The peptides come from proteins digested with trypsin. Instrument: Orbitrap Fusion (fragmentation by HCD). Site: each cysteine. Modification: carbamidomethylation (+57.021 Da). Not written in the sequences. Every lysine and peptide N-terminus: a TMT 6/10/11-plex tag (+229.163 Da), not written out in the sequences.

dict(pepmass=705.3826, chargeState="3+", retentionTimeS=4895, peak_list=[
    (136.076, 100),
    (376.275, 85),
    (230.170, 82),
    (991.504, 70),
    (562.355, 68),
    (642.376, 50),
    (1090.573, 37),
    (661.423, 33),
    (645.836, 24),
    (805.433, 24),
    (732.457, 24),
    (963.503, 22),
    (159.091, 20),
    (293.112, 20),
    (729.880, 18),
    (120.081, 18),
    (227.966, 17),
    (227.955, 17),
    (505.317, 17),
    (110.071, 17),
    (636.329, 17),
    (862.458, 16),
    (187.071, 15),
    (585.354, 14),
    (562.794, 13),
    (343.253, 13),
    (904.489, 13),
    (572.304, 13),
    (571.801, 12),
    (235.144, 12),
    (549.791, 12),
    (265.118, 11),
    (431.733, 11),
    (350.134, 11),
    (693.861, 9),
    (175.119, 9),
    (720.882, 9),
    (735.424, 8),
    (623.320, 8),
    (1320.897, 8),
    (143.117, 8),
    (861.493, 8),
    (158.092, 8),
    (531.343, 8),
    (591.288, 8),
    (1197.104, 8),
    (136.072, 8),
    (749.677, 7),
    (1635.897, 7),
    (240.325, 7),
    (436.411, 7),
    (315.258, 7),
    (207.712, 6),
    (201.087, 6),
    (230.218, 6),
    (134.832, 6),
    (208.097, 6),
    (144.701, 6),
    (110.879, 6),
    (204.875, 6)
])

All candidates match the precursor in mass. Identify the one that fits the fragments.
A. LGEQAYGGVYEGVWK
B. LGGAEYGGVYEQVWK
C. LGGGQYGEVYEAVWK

The answer is C. Matches (b and y ions) = 5 for A, 4 for B and 11 for C.

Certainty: 98%
Annotated peaks: 376.275 -> y1+, 562.355 -> y2+, 661.423 -> y3+, 732.457 -> y4+, 861.493 -> y5+, 343.253 -> b1+, 642.376 -> b5+, 805.433 -> b6+, 862.458 -> b7+, 991.504 -> b8+, 1090.573 -> b9+, 315.258 -> a1+, 963.503 -> a8+, 187.071 -> int GE, 201.087 -> int EA, 265.118 -> int YE-CO, 293.112 -> int YE, 350.134 -> int YGE, 136.076 -> immonium Y, 159.091 -> immonium W, 230.170 -> whole tag